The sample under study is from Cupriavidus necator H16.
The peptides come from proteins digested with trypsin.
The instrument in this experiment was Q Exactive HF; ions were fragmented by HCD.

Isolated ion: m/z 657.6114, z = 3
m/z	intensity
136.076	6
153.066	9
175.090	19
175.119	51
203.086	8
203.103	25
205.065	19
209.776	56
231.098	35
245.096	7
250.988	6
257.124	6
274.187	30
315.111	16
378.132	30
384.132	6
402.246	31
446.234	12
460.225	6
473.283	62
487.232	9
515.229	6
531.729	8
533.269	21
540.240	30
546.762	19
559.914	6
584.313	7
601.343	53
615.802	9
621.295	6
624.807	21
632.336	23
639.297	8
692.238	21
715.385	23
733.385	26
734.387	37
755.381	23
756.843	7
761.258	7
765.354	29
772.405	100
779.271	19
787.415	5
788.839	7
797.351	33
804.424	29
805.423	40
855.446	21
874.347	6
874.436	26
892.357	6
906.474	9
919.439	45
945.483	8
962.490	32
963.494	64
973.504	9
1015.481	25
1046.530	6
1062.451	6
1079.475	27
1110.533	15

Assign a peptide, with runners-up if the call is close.
TEM[+15.9949]PGC[+57.0215]SLC[+57.0215]M[+15.9949]GNQAQVR
Assignment confidence: 0.99

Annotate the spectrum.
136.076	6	n/a
153.066	9	n/a
175.090	19	n/a
175.119	51	y1
203.086	8	n/a
203.103	25	a2
205.065	19	M[+15.9949]G internal
209.776	56	n/a
231.098	35	b2
245.096	7	M[+15.9949]P internal
250.988	6	n/a
257.124	6	n/a
274.187	30	y2
315.111	16	PGC[+57.0215] internal
378.132	30	b3
384.132	6	n/a
402.246	31	y3
446.234	12	n/a
460.225	6	y8 2+
473.283	62	y4
487.232	9	n/a
515.229	6	PGC[+57.0215]SL internal
531.729	8	y9-NH3 2+
533.269	21	n/a
540.240	30	y9 2+
546.762	19	n/a
559.914	6	n/a
584.313	7	y5-NH3
601.343	53	y5
615.802	9	n/a
621.295	6	n/a
624.807	21	n/a
632.336	23	n/a
639.297	8	n/a
692.238	21	b6
715.385	23	y6
733.385	26	n/a
734.387	37	n/a
755.381	23	y7-NH3
756.843	7	n/a
761.258	7	b7-H2O
765.354	29	y14-CH4SO 2+
772.405	100	y7
779.271	19	b7
787.415	5	n/a
788.839	7	y14-NH3 2+
797.351	33	y14 2+
804.424	29	n/a
805.423	40	n/a
855.446	21	y8-CH4SO
874.347	6	b8-H2O
874.436	26	n/a
892.357	6	b8
906.474	9	n/a
919.439	45	y8
945.483	8	n/a
962.490	32	n/a
963.494	64	n/a
973.504	9	n/a
1015.481	25	y9-CH4SO
1046.530	6	n/a
1062.451	6	y9-NH3
1079.475	27	y9
1110.533	15	n/a
Apparently also in the isolation window: AMM[+15.9949]GTATVSGVDR, 2+, precursor 656.30. Ions: b2 203.09, y4 446.23, y5 533.27, y6 632.34, y7 733.39, y8 804.42, y10 962.49